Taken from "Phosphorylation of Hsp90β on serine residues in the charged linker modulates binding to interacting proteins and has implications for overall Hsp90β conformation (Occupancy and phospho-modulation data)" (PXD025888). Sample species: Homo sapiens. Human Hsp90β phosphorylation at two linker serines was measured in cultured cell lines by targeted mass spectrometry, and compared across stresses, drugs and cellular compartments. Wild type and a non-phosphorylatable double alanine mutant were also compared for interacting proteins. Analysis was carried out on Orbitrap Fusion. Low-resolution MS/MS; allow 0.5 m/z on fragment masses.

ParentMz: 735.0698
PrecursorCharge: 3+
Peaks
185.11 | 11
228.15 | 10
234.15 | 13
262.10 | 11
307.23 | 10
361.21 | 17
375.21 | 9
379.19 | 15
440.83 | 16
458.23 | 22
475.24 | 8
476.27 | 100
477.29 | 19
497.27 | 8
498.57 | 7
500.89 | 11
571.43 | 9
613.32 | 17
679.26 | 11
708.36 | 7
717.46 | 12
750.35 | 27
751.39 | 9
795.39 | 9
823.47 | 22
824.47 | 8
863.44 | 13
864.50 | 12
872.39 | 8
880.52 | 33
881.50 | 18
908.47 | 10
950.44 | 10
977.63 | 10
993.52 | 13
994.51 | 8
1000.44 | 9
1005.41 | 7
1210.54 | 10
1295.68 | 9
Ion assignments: y1 at 185.11; y3 at 379.19; y4 at 476.27; y5 at 613.32; y5(2+) at 307.23; y7 at 823.47; y8 at 880.52; y8(2+) at 440.83; y9 at 993.52; y9(2+) at 497.27; y12 at 1295.68; y19(2+) at 977.63; b8 at 795.39; b9 at 908.47; b12 at 1210.54; y3-H2O at 361.21; y4-H2O at 458.23; y8-NH3 at 863.44; y4+i at 477.29; y7+i at 824.47; y8+i at 881.50; y9+i at 994.51
Peptide call: K(+8.01)LASQGDSISSQLGPIHPPPR(+10.01)
ID confidence: 99%
Runners-up: n/a
Chemical formula: C83[13C]12H157N23[15N]6O30; Mass error: -0.0 ppm; Backbone bonds with an ion: 10 of 20; Protein: Far upstream element-binding protein 2 (KHSRP, Q92945); Location: 122-142; Observed mass: 2202.188 Da; Order not fixed by the main ion series: K1-L2, A3-S8, S10-Q12, P15-I16